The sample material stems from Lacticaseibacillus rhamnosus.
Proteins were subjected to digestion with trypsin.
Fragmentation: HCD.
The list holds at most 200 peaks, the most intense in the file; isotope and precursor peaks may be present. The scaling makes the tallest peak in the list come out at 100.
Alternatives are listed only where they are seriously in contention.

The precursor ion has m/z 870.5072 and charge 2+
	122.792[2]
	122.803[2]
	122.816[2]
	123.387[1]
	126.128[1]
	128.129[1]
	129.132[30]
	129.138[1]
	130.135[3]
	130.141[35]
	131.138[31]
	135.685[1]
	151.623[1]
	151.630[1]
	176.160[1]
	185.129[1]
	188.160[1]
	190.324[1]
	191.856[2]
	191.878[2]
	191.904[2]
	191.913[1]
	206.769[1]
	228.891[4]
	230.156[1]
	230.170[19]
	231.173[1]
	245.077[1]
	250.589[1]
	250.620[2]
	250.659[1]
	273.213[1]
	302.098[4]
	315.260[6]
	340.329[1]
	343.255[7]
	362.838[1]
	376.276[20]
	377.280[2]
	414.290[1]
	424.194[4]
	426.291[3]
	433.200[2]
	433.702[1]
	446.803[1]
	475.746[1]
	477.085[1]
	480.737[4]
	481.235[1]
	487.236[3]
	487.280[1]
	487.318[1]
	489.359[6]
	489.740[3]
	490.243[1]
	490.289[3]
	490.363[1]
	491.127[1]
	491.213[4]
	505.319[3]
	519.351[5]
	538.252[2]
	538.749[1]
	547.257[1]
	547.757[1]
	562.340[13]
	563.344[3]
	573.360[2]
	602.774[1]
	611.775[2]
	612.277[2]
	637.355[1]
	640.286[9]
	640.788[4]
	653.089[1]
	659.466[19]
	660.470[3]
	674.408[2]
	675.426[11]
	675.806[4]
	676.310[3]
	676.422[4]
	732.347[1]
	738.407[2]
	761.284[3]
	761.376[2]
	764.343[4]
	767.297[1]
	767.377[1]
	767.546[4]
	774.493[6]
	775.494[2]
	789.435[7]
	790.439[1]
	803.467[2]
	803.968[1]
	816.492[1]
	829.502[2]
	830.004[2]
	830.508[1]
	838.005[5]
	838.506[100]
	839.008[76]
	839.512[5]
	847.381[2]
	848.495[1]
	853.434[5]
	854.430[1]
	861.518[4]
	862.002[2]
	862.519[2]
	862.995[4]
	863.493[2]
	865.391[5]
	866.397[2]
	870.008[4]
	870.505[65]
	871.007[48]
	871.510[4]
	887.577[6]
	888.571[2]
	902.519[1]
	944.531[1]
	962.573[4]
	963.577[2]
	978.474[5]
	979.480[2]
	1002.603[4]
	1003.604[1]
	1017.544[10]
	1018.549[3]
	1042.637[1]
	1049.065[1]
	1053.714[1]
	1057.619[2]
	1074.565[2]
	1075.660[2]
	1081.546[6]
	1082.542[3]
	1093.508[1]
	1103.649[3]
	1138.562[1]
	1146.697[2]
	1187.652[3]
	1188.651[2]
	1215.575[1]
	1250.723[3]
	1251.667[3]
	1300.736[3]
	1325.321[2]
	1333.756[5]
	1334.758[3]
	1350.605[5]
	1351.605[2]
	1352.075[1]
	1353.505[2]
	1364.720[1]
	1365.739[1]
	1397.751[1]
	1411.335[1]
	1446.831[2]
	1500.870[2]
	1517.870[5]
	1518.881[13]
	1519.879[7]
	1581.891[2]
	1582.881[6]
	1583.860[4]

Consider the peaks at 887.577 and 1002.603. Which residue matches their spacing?
Difference 115.026, in line with aspartate (D) (residue mass 115.027).

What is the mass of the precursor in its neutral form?
Take the m/z, subtract 1.00728, multiply what remains by 2, and you get 1739.000 Da.

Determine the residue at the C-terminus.
It is lysine (K).

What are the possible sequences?
[+229.1629]-LM[+15.9949]FTDIN[+0.9840]GIIK[+229.1629]
Confidence: 0.99

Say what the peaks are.
376.276 y_1, 489.359 y_2, 659.466 y_4, 774.493 y_5, 887.577 y_6, 1002.603 y_7, 1103.649 y_8, 1250.723 y_9, 1397.751 y_10, 343.255 b_1, 490.289 b_2, 637.355 b_3, 738.407 b_4, 853.434 b_5, 1081.546 b_7, 1138.562 b_8, 1333.756 y_10-64, 426.291 b_2-64, 573.360 b_3-64, 674.408 b_4-64, 789.435 b_5-64, 902.519 b_6-64, 1017.544 b_7-64, 1074.565 b_8-64, 1187.652 b_9-64, 1300.736 b_10-64, 315.260 a_1, 838.506 precursor-64^2, 870.505 precursor^2, 230.170 cleaved tag, 126.128 tag reporter, 128.129 tag reporter, 129.132 tag reporter, 129.138 tag reporter, 130.135 tag reporter, 130.141 tag reporter, 131.138 tag reporter, 231.173 cleaved tag M+1, 377.280 y_1 M+1, 660.470 y_4 M+1, 775.494 y_5 M+1, 790.439 b_5-64 M+1, 839.008 precursor-64^2 M+1, 839.512 precursor-64^2 M+2, 854.430 b_5 M+1, 871.007 precursor^2 M+1, 871.510 precursor^2 M+2, 1003.604 y_7 M+1, 1018.549 b_7-64 M+1, 1082.542 b_7 M+1, 1188.651 b_9-64 M+1, 1334.758 y_10-64 M+1

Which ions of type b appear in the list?
b1, b2, b3, b4, b5, b7 and b8.

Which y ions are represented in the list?
y1, y2, y4, y5, y6, y7, y8, y9 and y10.